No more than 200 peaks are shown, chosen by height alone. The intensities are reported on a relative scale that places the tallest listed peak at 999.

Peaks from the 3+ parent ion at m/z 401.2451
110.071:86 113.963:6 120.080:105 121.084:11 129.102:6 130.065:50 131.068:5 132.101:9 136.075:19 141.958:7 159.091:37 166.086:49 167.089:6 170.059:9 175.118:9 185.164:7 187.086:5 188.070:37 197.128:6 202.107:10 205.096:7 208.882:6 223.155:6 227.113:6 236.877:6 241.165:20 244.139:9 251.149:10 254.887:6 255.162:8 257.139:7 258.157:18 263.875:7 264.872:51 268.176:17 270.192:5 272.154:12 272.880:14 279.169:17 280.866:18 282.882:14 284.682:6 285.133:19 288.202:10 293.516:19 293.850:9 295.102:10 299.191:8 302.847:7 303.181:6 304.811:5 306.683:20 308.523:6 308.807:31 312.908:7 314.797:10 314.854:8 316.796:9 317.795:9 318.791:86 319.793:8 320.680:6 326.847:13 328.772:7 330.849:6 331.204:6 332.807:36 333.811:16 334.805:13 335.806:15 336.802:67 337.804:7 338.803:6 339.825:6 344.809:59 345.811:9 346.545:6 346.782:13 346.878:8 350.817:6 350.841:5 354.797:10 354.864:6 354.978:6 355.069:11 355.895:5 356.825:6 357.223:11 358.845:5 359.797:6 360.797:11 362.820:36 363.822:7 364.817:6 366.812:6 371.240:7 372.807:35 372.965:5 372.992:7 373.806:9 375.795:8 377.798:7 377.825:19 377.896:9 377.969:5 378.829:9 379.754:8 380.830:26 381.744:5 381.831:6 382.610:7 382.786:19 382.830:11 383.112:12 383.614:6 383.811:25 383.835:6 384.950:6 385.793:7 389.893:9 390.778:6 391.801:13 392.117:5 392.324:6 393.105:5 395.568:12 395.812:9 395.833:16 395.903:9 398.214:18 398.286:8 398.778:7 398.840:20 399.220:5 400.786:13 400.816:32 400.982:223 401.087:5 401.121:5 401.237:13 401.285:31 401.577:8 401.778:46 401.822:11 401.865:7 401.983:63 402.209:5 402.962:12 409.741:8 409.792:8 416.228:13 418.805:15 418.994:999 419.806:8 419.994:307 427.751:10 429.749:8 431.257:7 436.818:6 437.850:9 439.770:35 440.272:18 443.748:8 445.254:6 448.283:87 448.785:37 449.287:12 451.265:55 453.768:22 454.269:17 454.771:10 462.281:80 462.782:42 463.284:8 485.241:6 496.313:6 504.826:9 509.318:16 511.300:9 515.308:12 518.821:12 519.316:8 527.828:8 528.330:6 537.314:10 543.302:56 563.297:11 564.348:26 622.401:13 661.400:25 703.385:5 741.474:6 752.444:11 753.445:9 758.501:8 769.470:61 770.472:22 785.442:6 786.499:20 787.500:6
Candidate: KRLQLFHLF
Certainty: 99%
Alternatives: n/a
PTMs: none; Elemental formula: C59H92N16O11; Precursor mass error: +0.3 ppm; Intensity explained: 15%; Cleavages seen: 6 of 8; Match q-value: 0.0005; Protein match: N-acetyltransferase 8 (NAT8, Q9UHE5); Order taken from the database: R2-L3, Q4-L5
Ion assignments: 110.071 = imm H, 120.080 = imm F, 121.084 = imm F 13C, 166.086 = y1, 167.089 = y1 13C, 255.162 = b4-NH3++, 268.176 = b2-NH3, 279.169 = y2, 395.568 = precursor-NH3+++, 395.903 = precursor-NH3+++ 13C, 398.286 = b3, 416.228 = y3, 453.768 = b7-NH3++, 454.269 = b7-NH3++ 13C, 454.771 = b7-NH3++ 13C2, 462.281 = b7++, 462.782 = b7++ 13C, 463.284 = b7++ 13C2, 509.318 = b4-NH3, 518.821 = b8++, 537.314 = y8++, 563.297 = y4, 622.401 = b5-NH3, 758.501 = a6, 769.470 = b6-NH3, 770.472 = b6-NH3 13C, 786.499 = b6, 787.500 = b6 13C
Looks chimeric with: SRIWPLYLR (3+), giving 175.118 = y1, 244.139 = b2, 288.202 = y2, 357.223 = b3, 451.265 = y3, 543.302 = b4, 564.348 = y4, 661.400 = y5

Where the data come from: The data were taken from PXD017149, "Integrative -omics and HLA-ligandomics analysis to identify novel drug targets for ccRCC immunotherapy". Source organism: Homo sapiens. Experimental condition: material: tumor tissue; clinical group: clear cell renal cell carcinoma; extract: HLA class I peptides (W6/32 immunoprecipitation). The samples were not digested with a protease. For these measurements the instrument was LTQ Orbitrap and fragmentation was done by HCD.